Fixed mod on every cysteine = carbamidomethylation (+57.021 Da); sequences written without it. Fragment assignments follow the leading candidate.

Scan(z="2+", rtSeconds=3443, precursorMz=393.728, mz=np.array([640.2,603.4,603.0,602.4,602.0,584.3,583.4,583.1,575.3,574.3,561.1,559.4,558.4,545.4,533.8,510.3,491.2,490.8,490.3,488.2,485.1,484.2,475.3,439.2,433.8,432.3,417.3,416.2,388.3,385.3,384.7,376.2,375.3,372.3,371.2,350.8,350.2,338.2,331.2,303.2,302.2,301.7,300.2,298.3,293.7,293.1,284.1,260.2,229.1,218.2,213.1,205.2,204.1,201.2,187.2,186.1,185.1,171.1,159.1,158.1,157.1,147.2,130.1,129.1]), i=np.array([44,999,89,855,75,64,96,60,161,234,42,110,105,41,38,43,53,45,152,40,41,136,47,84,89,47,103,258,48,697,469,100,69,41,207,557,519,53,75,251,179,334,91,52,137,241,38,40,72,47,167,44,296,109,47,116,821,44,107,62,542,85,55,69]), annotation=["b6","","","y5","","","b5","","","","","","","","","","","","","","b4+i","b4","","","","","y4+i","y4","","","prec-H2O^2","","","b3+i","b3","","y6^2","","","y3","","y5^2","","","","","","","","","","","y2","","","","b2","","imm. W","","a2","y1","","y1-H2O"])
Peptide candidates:
1) SPWLVGK: 99%
Modifications: none; Calculated mass: 785.4436 Da; Intensity explained: 48%; Backbone bonds with an ion: 6 of 6; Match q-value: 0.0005; Protein: non-specific serine/threonine protein kinase (AB1Y20_006682, A0AB34J0D7); Protein positions: 304-310; Order taken from the database: none

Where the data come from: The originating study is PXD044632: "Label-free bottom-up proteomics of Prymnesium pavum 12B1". Origin (species): Prymnesium parvum. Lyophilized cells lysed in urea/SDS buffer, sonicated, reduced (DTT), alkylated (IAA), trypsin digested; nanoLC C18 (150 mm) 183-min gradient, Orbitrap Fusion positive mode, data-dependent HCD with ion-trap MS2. The protease here was trypsin. Instrument: Orbitrap Fusion; fragmentation: CID. Fragment m/z values are accurate only to about 0.5.